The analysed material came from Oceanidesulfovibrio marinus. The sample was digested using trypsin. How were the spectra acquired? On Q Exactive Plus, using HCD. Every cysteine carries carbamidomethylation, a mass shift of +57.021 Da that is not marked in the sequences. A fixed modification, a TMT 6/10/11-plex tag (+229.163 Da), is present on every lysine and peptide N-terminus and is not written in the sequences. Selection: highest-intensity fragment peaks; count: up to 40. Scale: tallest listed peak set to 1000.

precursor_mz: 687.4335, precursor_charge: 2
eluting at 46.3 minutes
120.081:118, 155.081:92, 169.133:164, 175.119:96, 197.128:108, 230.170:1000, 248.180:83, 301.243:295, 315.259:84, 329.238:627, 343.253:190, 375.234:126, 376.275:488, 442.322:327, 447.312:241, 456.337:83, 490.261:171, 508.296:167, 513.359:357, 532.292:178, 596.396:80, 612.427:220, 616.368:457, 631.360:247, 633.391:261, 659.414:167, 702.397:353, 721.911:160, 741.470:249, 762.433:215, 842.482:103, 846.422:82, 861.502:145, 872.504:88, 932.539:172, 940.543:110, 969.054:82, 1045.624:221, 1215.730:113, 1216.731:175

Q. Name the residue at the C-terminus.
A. Lysine [K].

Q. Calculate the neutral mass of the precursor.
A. The neutral mass is 1372.852 Da, from (m/z − 1.00728) × 2.

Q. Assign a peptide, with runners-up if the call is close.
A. {"VLAVEWAK": "99%"}

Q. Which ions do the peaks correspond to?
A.
230.170  cleaved tag
301.243  a1
329.238  b1
376.275  y1
442.322  b2
447.312  y2
513.359  b3
612.427  b4
616.368  y3-NH3
633.391  y3
741.470  b5
762.433  y4
861.502  y5
932.539  y6
1045.624  y7